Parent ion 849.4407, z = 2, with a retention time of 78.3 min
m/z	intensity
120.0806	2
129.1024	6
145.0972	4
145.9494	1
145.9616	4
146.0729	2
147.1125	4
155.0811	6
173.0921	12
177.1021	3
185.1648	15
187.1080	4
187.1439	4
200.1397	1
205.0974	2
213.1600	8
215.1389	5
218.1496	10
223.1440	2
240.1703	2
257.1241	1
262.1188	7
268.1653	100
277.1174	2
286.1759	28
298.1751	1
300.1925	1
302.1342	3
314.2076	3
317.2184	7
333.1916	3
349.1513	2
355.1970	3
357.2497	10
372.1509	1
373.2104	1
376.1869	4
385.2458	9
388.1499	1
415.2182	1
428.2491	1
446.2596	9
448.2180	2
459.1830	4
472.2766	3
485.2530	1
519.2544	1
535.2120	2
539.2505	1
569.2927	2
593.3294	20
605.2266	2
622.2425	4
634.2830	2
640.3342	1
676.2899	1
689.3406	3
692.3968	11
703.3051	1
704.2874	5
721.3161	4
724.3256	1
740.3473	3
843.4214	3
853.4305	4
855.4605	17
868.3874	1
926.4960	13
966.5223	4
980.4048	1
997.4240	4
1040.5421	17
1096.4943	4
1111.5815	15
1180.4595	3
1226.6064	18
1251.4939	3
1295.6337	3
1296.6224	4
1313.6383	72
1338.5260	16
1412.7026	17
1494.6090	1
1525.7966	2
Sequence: ATLVSDANAYVFEVAK (prob. 99%)
PTMs: none | Calculated monoisotopic mass: 1696.8672 Da | Precursor mass error: -0.2 ppm | Bonds covered: 14 of 15 | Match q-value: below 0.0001
Matched peaks: 147.11 y1; 218.15 y2; 317.22 y3; 446.26 y4; 593.33 y5; 692.40 y6; 855.46 y7; 926.50 y8; 1040.54 y9; 1111.58 y10; 1226.61 y11; 1313.64 y12; 1412.70 y13; 1525.80 y14; 173.09 b2; 286.18 b3; 385.25 b4; 472.28 b5; 843.42 b9; 129.10 y1-H2O; 200.14 y2-H2O; 300.19 y3-NH3; 428.25 y4-H2O; 1295.63 y12-H2O; 1296.62 y12-NH3; 155.08 b2-H2O; 268.17 b3-H2O; 569.29 b6-H2O; 640.33 b7-H2O; 145.10 a2; 357.25 a4; 185.16 int. LV-CO; 187.11 int. VS; 187.14 int. TL-CO; 213.16 int. LV; 215.14 int. TL; 257.12 int. ANA; 277.12 int. FE; 302.13 int. VSD; 314.21 int. TLV; 349.15 int. NAY; 372.15 int. DANA; 376.19 int. VFE; 415.22 int. LVSD; 448.22 int. NAYV; 539.25 int. YVFE; 120.08 immonium F

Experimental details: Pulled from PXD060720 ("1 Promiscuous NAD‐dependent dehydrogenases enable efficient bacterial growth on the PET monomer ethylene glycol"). Sampled organism(s): Paracoccus denitrificans SD1. Recorded for this sample: material: cells. Peptides were generated by digestion with trypsin. Which instrument and fragmentation? Orbitrap Exploris 480 and HCD.